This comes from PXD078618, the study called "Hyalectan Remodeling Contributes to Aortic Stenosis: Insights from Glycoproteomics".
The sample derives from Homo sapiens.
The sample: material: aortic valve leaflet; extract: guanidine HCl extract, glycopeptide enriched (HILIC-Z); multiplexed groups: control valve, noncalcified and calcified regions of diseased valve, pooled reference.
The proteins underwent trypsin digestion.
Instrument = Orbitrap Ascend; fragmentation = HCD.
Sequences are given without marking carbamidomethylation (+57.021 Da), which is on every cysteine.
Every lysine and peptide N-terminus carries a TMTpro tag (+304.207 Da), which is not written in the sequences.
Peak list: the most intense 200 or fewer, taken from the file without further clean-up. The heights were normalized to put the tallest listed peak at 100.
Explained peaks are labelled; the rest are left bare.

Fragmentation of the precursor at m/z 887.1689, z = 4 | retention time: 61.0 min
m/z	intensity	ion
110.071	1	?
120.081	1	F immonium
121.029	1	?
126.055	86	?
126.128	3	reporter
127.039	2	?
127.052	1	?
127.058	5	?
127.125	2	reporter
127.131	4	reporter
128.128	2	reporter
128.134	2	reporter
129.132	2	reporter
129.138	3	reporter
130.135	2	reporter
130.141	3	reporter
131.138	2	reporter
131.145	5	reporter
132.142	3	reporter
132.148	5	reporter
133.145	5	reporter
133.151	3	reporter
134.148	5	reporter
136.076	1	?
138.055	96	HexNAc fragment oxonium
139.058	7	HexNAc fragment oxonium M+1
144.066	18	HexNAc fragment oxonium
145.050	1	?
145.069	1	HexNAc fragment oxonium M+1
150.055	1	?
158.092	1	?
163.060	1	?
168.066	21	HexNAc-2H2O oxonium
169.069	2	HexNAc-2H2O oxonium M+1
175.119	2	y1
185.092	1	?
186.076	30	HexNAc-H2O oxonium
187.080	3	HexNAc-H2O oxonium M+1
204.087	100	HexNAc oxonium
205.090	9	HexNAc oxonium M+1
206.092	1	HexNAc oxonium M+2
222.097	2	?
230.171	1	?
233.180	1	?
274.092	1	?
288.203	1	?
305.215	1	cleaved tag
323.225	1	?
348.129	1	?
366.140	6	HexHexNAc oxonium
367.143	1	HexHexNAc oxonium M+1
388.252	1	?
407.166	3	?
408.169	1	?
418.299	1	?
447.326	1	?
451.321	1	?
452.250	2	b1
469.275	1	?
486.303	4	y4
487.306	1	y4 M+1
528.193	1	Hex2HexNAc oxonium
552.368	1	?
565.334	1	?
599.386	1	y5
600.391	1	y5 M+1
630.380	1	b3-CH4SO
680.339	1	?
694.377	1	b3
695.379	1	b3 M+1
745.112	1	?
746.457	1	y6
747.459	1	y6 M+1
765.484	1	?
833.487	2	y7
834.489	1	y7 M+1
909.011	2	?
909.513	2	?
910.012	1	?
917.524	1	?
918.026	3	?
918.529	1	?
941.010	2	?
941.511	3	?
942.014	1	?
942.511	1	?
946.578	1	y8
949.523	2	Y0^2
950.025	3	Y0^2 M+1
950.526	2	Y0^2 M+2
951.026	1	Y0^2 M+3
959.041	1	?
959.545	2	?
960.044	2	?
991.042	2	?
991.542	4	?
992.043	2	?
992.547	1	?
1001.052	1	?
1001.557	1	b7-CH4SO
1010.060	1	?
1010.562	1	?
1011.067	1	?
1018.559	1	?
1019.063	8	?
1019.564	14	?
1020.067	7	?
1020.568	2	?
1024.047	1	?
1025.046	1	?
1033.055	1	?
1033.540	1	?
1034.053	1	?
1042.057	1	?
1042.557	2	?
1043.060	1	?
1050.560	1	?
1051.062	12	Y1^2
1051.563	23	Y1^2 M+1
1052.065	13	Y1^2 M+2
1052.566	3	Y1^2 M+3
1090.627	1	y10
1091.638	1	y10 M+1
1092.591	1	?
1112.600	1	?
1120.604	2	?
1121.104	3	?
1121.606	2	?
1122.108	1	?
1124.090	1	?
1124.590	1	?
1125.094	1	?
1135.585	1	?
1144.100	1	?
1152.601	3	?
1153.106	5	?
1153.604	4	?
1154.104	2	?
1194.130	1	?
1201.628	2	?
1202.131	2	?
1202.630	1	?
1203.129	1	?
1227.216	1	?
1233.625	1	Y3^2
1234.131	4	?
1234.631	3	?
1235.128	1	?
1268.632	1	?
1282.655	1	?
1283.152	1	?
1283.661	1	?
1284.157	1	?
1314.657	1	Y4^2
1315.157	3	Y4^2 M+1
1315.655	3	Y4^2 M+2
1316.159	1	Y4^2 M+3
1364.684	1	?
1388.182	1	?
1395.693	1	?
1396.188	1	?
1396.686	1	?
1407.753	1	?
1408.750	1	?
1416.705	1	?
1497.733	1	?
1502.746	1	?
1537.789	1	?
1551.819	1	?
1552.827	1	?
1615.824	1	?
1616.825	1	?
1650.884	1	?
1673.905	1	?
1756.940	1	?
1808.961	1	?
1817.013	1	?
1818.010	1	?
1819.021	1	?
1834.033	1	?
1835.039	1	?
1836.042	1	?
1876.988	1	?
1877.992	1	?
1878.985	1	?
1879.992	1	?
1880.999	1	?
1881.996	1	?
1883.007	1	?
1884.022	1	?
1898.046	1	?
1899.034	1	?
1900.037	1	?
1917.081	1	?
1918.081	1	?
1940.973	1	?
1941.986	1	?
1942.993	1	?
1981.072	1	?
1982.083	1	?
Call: M[Oxidation]IENGSLSFLPTLR plus an N-glycan near 1648 Da; its composition is open (90%)
Neutral mass: 3544.646 Da